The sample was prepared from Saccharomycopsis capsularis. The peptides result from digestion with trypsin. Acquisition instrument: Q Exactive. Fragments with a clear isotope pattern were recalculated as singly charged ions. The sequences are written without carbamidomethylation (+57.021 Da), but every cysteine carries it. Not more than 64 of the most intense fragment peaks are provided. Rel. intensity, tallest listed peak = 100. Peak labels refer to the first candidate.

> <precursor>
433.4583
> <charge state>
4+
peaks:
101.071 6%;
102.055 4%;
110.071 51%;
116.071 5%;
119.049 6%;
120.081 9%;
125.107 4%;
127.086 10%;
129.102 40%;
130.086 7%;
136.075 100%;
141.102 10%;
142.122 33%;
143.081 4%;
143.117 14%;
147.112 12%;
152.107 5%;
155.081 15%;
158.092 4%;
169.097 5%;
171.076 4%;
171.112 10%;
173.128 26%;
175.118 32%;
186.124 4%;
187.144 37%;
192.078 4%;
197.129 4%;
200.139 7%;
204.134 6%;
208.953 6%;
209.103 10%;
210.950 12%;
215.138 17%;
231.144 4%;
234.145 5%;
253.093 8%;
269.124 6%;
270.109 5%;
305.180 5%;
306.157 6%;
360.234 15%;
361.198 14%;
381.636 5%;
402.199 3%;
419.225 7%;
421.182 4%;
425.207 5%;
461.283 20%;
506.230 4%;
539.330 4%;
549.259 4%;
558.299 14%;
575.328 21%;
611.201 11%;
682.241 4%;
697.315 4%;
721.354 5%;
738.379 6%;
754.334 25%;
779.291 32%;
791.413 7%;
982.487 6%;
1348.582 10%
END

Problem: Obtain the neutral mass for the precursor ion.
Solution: The value is 1729.804 Da, the product of (m/z − 1.00728) and 4.

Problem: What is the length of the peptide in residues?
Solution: Residue count: 15.

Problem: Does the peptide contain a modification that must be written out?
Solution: None.

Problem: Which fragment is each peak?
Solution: y1 = 175.118 | y3 = 360.234 | y4 = 461.283 | y4²⁺ = 231.144 | y5 = 575.328 | y6 = 738.379 | y11 = 1348.582 | y13³⁺ = 506.230 | b2 = 215.138 | y1-NH3 = 158.092 | y5-NH3 = 558.299 | y6-NH3 = 721.354 | b2-H2O = 197.129 | a2 = 187.144 | int(PA-CO) = 141.102 | int(PA) = 169.097 | int(GK) = 186.124 | int(AH) = 209.103 | int(HD) = 253.093 | int(PAH) = 306.157 | int(PAHD) = 421.182 | imm. E = 102.055 | imm. H = 110.071 | imm. Y = 136.075

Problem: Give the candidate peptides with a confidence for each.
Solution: {"ITPAHDENDYNTGKR": "99%"}